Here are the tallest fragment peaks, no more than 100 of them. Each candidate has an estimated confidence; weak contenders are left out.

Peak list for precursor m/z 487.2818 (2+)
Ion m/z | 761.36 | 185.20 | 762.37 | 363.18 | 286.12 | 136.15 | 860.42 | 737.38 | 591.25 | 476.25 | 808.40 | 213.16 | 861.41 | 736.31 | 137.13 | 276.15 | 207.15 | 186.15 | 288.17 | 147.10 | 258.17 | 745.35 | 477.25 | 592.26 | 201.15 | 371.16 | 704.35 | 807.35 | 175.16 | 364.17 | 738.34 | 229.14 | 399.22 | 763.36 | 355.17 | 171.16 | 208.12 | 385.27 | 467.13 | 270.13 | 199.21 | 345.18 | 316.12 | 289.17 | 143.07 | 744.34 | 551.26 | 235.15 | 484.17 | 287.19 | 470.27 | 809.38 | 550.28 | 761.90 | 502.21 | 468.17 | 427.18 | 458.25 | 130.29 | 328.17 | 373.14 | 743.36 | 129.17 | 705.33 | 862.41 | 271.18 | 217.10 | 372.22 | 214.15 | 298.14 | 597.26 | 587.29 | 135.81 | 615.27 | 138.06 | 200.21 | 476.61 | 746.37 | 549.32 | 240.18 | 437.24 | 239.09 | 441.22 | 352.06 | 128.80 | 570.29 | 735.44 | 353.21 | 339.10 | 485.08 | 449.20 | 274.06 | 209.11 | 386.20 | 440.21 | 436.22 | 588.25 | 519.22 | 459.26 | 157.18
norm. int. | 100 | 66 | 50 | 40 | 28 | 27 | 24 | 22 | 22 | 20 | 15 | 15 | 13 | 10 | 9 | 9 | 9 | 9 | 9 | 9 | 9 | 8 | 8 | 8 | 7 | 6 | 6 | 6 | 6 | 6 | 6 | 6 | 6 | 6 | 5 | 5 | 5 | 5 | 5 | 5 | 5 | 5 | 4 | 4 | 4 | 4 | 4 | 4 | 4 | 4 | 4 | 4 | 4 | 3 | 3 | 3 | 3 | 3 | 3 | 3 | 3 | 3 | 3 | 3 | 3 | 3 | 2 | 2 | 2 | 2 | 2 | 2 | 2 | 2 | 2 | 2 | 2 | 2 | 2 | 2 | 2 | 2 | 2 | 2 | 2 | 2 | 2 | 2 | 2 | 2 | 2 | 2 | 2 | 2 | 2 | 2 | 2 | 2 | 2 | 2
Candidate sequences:
1) IVGIDISEK [confident, 99%]
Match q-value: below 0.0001
Protein: Methyltransferase type 11 (Tery_2390, Q112G6)
Residues: 84-92
Organism: Trichodesmium erythraeum
Residues whose order the peaks leave open: none
Assignments: 147.10: y1 | 185.20: a2 | 213.16: b2 | 258.17: y2-H2O | 270.13: b3 | 276.15: y2 | 345.18: y3-H2O | 363.18: y3 | 364.17: y3 13C | 458.25: y4-H2O | 476.25: y4 | 591.25: y5 | 592.26: y5 13C | 704.35: y6 | 705.33: y6 13C | 743.36: y7-H2O | 744.34: y7-NH3 | 761.36: y7 | 860.42: y8 | 861.41: y8 13C

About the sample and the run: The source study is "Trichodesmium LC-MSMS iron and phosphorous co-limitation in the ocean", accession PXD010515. This sample is of Trichodesmium erythraeum IMS101 origin. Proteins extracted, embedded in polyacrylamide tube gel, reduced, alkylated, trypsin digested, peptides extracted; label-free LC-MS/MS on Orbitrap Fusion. Conditions of this sample: strain: IMS101. Protein cleavage by trypsin. MS instrument: Orbitrap Fusion. Fragment m/z values are accurate only to about 0.5.